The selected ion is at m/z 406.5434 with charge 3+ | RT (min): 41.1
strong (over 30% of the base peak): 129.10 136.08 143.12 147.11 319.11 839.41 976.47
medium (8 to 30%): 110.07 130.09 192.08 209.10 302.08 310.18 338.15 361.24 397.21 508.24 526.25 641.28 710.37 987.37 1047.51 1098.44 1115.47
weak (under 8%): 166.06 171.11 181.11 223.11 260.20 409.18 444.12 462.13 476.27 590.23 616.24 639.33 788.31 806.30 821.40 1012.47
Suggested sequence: AVAHEAYDTLK
Match probability: 99%
Calculated monoisotopic mass: 1216.6088 Da
Explained intensity: 68%
Backbone bonds with an ion: 9 of 10
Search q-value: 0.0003
Precursor neutral mass: 1216.608 Da
Order taken from the database: A1-V2
Ions assigned: 147.11 is y1 +K, 260.20 is y2 +L, 361.24 is y3 +T, 476.27 is y4 +D, 639.33 is y5 +Y, 710.37 is y6 +A, 839.41 is y7 +E, 976.47 is y8 +H, 1047.51 is y9 +A, 171.11 is b2 +AV, 129.10 is y1-H2O, 130.09 is y1-NH3, 821.40 is y7-H2O, 143.12 is a2, 181.11 is int(AH-CO), 209.10 is int(AH), 338.15 is int(AHE), 409.18 is int(AHEA), 110.07 is imm(H), 136.08 is imm(Y)

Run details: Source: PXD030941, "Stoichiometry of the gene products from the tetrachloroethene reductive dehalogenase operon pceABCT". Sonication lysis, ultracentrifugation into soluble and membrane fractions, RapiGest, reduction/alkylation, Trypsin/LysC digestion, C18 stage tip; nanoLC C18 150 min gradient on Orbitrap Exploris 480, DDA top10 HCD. Protease used: trypsin. Mass spectrometer used: Orbitrap Exploris 480.